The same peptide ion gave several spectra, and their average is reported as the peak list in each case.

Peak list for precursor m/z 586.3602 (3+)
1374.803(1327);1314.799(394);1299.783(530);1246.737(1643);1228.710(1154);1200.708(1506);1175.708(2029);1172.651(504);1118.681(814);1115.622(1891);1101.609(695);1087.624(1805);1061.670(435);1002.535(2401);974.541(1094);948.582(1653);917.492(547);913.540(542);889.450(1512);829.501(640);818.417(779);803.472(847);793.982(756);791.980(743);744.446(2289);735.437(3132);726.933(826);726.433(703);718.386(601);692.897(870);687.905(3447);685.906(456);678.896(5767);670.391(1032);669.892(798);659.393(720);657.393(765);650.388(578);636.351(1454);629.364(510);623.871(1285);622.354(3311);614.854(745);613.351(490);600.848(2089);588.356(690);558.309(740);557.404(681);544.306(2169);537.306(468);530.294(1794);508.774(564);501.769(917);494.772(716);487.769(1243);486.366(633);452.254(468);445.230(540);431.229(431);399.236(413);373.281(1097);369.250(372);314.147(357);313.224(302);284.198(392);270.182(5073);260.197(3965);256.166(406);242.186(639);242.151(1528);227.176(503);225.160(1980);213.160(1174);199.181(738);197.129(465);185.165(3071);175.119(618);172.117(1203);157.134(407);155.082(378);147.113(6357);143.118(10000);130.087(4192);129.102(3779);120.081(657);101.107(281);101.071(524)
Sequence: VAVLGAAGGIGQALALLLK with a sodium ion in place of a proton (+21.982 Da) (unlocalised) (confidence 99%)
Protein: Malate dehydrogenase (mdh, P61889)
Peak labels:
a2+: 143.118
b3+: 270.182
y15++: 687.905
y16++: 744.446
y12+: 1175.708
y9+: 948.582
y13+: 1246.737
internal LGA: 242.151
y15+: 1374.803
y13++: 623.871
y11+: 1118.681
y17++: 793.982
y14++: 659.393
y12++: 588.356
y18++: 829.501
a3+: 242.186
Q immonium: 101.071
y10+: 1061.670
internal ALA: 256.166
internal AVL: 284.198
internal ALAL: 369.250
K immonium: 101.107

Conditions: Species: Escherichia coli. Fragmentation type: HCD.